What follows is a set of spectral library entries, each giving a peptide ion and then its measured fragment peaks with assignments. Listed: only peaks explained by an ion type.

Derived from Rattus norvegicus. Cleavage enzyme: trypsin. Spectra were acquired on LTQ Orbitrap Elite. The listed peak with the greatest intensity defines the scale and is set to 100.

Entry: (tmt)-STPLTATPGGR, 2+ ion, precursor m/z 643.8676
112.087 6 immonium R-NH3
175.119 27 y1
230.170 100 whole tag
289.208 12 a1
317.202 29 b1
369.188 31 y4-NH3
386.214 19 y4
390.255 23 a2
400.241 4 b2-H2O
418.250 36 b2
487.262 6 y5
600.392 10 a4
628.386 13 b4
634.863 9 prec-H2O^2
659.348 8 y7
729.430 14 b5
782.460 5 b6-H2O
800.473 17 b6
869.484 38 y9
901.520 14 b7
970.529 16 y10
Match confidence: near certain

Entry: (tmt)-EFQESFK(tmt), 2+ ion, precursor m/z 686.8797
120.081 5 immonium F
230.170 100 whole tag
331.218 12 a1
359.213 21 b1
376.276 23 y1
478.287 6 a2
506.280 9 b2
523.345 6 y2
610.376 12 y3
634.340 10 b3
735.387 4 a4
739.421 10 y4
763.384 12 b4
850.419 5 b5
867.481 5 y5
997.489 3 b6
1014.546 10 y6
Match confidence: near certain